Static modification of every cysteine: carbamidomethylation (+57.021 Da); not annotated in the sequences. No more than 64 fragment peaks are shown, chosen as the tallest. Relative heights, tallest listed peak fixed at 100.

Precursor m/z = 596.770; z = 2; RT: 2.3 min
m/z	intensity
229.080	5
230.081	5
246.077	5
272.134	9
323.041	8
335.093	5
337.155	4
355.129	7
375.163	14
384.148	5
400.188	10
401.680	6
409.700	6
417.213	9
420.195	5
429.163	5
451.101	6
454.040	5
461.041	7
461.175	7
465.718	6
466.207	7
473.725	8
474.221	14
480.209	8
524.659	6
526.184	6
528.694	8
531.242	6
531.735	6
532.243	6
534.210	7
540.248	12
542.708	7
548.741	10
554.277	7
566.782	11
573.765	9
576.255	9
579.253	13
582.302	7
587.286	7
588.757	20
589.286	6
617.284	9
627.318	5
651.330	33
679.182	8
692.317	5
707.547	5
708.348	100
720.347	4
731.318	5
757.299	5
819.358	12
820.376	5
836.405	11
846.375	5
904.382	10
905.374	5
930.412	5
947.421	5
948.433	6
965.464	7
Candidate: [Acetyl]-ADQQGPHQNR
Confidence: 99%
Runners-up: none close
Elemental formula: C47H73N19O18
Calculated mass: 1191.5381 Da
Explained intensity: 40%
Backbone bonds with an ion: 8 of 9
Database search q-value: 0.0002
Measured neutral mass: 1191.525 Da
Peak identities: 708.348 = y6 | 651.330 = y5 | 474.221 = y8-17(2+) | 540.248 = y9(2+) | 836.405 = y7 | 400.188 = y3-17 | 904.382 = b8 | 272.134 = y2-17 | 417.213 = y3 | 554.277 = y4 | 531.242 = y9-18(2+) | 531.735 = y9-17(2+) | 420.195 = internal QGPH | 229.080 = b2

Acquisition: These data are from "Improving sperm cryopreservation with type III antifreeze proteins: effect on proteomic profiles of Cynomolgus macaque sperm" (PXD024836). Experimental condition: organism: Macaca fascicularis; material: sperm. The enzyme used for digestion was trypsin. The data come from timsTOF Pro.